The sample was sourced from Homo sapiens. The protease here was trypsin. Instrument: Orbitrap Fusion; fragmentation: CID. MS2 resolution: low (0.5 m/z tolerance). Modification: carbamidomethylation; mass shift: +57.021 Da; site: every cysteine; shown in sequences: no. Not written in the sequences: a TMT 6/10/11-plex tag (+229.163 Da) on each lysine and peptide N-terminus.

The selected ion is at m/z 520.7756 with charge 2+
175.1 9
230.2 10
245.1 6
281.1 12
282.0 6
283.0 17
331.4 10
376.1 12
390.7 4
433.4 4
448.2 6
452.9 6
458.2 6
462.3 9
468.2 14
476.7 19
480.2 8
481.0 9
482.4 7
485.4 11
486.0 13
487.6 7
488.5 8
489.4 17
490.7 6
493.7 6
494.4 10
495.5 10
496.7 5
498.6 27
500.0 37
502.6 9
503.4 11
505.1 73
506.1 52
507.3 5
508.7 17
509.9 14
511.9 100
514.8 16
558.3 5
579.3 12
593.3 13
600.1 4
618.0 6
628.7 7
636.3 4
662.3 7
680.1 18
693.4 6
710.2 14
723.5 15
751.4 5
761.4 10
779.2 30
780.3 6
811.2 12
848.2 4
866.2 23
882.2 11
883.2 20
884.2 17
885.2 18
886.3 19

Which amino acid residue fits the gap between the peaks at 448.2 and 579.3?
Taking the difference yields 131.1, in agreement with methionine (M), residue mass 131.0.

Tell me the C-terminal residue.
Arginine, symbol R.

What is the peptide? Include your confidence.
* TMMSVSR - firm, 99%

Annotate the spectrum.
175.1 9 y1
230.2 10 n/a
245.1 6 y2-NH3
281.1 12 n/a
282.0 6 n/a
283.0 17 n/a
331.4 10 n/a
376.1 12 n/a
390.7 4 n/a
433.4 4 n/a
448.2 6 y4
452.9 6 n/a
458.2 6 n/a
462.3 9 b2
468.2 14 n/a
476.7 19 n/a
480.2 8 n/a
481.0 9 n/a
482.4 7 n/a
485.4 11 n/a
486.0 13 n/a
487.6 7 n/a
488.5 8 n/a
489.4 17 n/a
490.7 6 n/a
493.7 6 n/a
494.4 10 n/a
495.5 10 n/a
496.7 5 n/a
498.6 27 n/a
500.0 37 n/a
502.6 9 n/a
503.4 11 n/a
505.1 73 n/a
506.1 52 n/a
507.3 5 n/a
508.7 17 n/a
509.9 14 n/a
511.9 100 p-H2O++
514.8 16 n/a
558.3 5 n/a
579.3 12 y5
593.3 13 b3
600.1 4 n/a
618.0 6 n/a
628.7 7 n/a
636.3 4 n/a
662.3 7 b4-H2O
680.1 18 b4
693.4 6 n/a
710.2 14 y6
723.5 15 n/a
751.4 5 n/a
761.4 10 n/a
779.2 30 b5
780.3 6 b5 isotope
811.2 12 n/a
848.2 4 b6-H2O
866.2 23 b6
882.2 11 n/a
883.2 20 n/a
884.2 17 n/a
885.2 18 n/a
886.3 19 n/a

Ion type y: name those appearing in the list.
y1, y4, y5 and y6.